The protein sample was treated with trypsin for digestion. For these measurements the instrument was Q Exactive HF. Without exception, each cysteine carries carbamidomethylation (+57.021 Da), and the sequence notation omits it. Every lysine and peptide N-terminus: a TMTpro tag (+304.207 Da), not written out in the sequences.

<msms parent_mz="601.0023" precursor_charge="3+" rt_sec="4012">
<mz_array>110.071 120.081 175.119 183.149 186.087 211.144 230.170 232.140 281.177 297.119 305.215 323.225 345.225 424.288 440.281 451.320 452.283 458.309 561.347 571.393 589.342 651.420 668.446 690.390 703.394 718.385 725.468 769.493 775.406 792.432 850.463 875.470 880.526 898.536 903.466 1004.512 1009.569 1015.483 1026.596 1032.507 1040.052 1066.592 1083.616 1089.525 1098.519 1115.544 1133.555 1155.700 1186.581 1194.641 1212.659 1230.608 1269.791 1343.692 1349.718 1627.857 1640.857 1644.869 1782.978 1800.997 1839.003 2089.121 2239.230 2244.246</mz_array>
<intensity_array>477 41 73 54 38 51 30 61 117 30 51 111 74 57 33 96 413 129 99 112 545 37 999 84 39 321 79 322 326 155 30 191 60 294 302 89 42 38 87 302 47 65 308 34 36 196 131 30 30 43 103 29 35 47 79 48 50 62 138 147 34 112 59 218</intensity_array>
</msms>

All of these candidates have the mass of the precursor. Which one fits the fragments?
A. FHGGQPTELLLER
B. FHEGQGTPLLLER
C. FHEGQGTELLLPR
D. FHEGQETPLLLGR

D: FHEGQETPLLLGR.

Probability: 0.99
Annotated peaks: 110.071 [imm(H)], 120.081 [imm(F)], 175.119 [y1], 183.149 [internal PL-CO], 186.087 [internal GQ], 211.144 [internal PL], 232.140 [y2], 305.215 [tag ion], 345.225 [y3], 424.288 [a1], 452.283 [b1], 458.309 [y4], 561.347 [a2], 571.393 [y5], 589.342 [b2], 651.420 [y6-NH3], 668.446 [y6], 690.390 [a3], 718.385 [b3], 769.493 [y7], 775.406 [b4], 875.470 [a5], 880.526 [y8-H2O], 898.536 [y8], 903.466 [b5], 1004.512 [a6], 1009.569 [y9-NH3], 1015.483 [b6-NH3], 1026.596 [y9], 1032.507 [b6], 1066.592 [y10-NH3], 1083.616 [y10], 1115.544 [b7-H2O], 1133.555 [b7], 1194.641 [y11-H2O], 1212.659 [y11], 1230.608 [b8], 1343.692 [b9], 1349.718 [y12], 1800.997 [precursor]